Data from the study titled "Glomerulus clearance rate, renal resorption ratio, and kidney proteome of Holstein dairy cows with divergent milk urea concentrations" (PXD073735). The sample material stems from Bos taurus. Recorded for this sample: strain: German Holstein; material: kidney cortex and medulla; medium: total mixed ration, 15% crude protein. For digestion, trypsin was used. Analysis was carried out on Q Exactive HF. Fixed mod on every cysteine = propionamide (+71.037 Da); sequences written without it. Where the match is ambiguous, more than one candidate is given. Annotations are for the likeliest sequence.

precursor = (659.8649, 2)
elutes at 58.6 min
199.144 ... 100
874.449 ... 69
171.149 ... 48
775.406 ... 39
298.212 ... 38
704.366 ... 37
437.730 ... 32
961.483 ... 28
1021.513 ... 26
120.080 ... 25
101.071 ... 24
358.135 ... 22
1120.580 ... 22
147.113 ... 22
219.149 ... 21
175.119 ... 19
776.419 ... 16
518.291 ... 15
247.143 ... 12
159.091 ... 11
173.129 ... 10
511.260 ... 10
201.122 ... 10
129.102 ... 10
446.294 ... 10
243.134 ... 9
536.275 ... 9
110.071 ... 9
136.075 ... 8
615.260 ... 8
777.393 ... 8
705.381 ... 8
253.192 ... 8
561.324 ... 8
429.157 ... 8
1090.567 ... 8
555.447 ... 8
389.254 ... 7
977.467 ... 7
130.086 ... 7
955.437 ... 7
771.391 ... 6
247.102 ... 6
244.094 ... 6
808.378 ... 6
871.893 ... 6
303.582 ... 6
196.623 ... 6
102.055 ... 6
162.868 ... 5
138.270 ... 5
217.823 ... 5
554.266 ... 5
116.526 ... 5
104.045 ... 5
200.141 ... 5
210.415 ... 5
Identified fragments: [(147.113, "y1 +K"), (446.294, "y4 +VSL"), (561.324, "y5 +D"), (777.393, "y7 +TD"), (874.449, "y8 +P"), (437.730, "y8++"), (1021.513, "y9 +F"), (511.260, "y9++"), (1120.580, "y10 +V"), (199.144, "b2 +VV"), (298.212, "b3 +V"), (129.102, "y1-H2O"), (130.086, "y1-NH3"), (171.149, "a2"), (173.129, "int(SL-CO)"), (201.122, "int(SL)"), (219.149, "int(VF-CO)"), (247.143, "int(VF)"), (429.157, "int(PTDD)"), (615.260, "int(PTDDVS)"), (120.080, "imm(F)")]
Candidates, best first:
* VVVFPTDDVSLK 99%
Mods: none | Formula: C61H99N13O19 | Monoisotopic mass: 1317.7180 Da | Precursor error: -2.1 ppm | Cleavages seen: 7 of 11 | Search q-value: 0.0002 | Source protein: Neural cell adhesion molecule L1 (L1CAM, A0A3Q1MLS9) | Protein positions: 183-194 | Taxon: Bos taurus | Residues whose order the peaks leave open: T6-D7, V9-L11